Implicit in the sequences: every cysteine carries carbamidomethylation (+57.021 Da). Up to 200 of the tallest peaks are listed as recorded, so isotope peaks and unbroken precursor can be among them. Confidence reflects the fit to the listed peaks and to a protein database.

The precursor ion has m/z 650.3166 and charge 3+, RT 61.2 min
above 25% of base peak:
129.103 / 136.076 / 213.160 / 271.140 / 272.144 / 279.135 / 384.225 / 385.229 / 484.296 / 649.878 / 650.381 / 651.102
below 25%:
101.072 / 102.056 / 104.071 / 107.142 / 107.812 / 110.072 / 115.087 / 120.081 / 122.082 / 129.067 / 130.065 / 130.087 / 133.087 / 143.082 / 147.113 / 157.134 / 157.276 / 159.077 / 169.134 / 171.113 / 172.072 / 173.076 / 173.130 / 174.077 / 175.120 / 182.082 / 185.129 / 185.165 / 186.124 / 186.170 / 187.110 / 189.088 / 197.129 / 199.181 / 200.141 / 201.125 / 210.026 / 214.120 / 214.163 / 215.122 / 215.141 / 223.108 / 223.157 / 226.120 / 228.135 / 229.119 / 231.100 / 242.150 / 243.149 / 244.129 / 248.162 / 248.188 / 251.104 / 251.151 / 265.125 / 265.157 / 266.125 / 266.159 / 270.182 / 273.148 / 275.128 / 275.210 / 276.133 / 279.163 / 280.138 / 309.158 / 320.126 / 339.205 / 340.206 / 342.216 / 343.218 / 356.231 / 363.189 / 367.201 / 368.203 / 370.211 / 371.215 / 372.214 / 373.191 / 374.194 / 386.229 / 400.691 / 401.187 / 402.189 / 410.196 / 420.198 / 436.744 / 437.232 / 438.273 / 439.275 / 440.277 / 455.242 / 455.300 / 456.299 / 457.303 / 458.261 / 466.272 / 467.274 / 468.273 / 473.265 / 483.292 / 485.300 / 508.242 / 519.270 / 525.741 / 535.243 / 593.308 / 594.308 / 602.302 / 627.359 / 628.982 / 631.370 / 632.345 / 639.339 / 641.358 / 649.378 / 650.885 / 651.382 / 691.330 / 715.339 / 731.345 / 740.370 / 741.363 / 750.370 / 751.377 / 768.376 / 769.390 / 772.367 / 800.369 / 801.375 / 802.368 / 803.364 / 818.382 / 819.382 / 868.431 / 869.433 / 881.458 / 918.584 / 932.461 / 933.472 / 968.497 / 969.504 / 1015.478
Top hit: HHVVEESYSLEYLDTK
Match probability: 0.99
Also possible: nothing close
Molecular formula: C87H129N21O30
Calculated monoisotopic mass: 1947.9214 Da
Precursor mass error: +3.4 ppm
Bonds covered: 13 of 15
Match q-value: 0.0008
Neutral mass: 1947.928 Da
Annotation: 147.11 y1+, 248.16 y2+, 363.19 y3+, 639.34 y5+, 768.38 y6+, 881.46 y7+, 968.50 y8+, 275.13 b2+, 374.19 b3+, 473.27 b4+, 602.30 b5+, 731.35 b6+, 818.38 b7+, 129.10 y1-H2O+, 130.09 y1-NH3+, 458.26 y4-H2O+, 750.37 y6-H2O+, 800.37 b7-H2O+, 400.69 b7-H2O++, 525.74 b9-H2O++, 102.06 Imm-E, 110.07 Imm-H, 136.08 Imm-Y, 276.13 b2+ isotope, 751.38 y6-H2O+ isotope, 801.38 b7-H2O+ isotope, 969.50 y8+ isotope

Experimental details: The origin of the sample is Marchantia polymorpha. The sample was digested using trypsin. The instrument was Q Exactive, and the fragmentation method was HCD.